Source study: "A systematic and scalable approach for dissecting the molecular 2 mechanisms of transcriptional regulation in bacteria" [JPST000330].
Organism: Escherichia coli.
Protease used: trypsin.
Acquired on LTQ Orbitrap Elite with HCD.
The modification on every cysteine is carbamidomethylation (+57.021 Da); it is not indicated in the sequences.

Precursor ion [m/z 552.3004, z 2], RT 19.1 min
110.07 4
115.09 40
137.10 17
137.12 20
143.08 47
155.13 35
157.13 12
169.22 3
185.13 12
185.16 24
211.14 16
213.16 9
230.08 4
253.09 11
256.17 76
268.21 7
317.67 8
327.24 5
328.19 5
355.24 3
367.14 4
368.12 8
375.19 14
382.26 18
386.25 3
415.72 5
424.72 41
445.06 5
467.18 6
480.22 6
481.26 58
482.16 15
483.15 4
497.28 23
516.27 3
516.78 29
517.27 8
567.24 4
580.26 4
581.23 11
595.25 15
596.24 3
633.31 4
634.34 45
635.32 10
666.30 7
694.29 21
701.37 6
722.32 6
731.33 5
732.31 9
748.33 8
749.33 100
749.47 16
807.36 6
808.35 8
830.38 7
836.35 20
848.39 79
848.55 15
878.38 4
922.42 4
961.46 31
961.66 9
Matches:
1. AALVDHDNIK[+8.0142] 99%
Formula: C41[13C]6H78N12[15N]2O16
Monoisotopic mass: 1102.5862 Da
Error: +0.0 ppm
Explained intensity: 56%
Bonds covered: 9 of 9
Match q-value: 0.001
Species: Escherichia coli
Residues whose order the peaks leave open: none
Identified fragments:
110.07  imm(H)
115.09  a2
137.12  y1-H2O
143.08  b2
155.13  y1
157.13  internal-AL-CO
185.13  internal-AL
185.16  internal-LV-CO
213.16  internal-LV
230.08  internal-DN
253.09  internal-DH
256.17  b3
268.21  y2
317.67  y5(2+)
327.24  a4
328.19  internal-LVD
355.24  b4
367.14  internal-HDN
368.12  internal-DHD
375.19  y6(2+)
382.26  y3
415.72  y7-H2O(2+)
424.72  y7(2+)
467.18  internal-VDHD
480.22  internal-HDNI
481.26  y8(2+)
482.16  internal-DHDN
497.28  y4
516.78  y9(2+)
634.34  y5